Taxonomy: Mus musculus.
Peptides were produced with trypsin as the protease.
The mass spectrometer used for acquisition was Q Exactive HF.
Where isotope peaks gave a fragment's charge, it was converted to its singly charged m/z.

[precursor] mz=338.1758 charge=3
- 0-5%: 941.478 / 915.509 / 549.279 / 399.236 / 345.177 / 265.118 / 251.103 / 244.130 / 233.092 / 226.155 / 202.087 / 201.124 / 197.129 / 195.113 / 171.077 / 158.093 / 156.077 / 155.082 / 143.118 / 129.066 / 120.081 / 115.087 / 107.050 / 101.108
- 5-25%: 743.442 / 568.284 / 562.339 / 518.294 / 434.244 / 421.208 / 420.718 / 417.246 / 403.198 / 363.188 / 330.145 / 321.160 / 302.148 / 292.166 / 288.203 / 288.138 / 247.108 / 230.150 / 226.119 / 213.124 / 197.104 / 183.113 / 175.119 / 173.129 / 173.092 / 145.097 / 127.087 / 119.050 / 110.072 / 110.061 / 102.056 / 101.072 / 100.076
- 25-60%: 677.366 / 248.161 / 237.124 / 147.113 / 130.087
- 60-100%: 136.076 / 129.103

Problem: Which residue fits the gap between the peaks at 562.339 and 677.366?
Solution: The residue matching the gap of 115.027 is aspartate (D), residue mass 115.027.

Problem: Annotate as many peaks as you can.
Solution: y1+ +K 147.113; y2+ +C(+71.04) 321.160; y3+ +L 434.244; y4+ +K 562.339; y5+ +D 677.366; y6++ +Y 420.718; y7+ +T 941.478; b2+ +AT 173.092; y1-H2O+ 129.103; y1-NH3+ 130.087; b2-H2O+ 155.082; a2+ 145.097; immonium K 101.108; immonium Y 136.076

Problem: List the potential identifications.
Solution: ATYDKLC(+71.04)K - highly likely

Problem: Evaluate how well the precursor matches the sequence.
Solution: That is an error of -0.3 ppm, since the calculated m/z is 338.1759.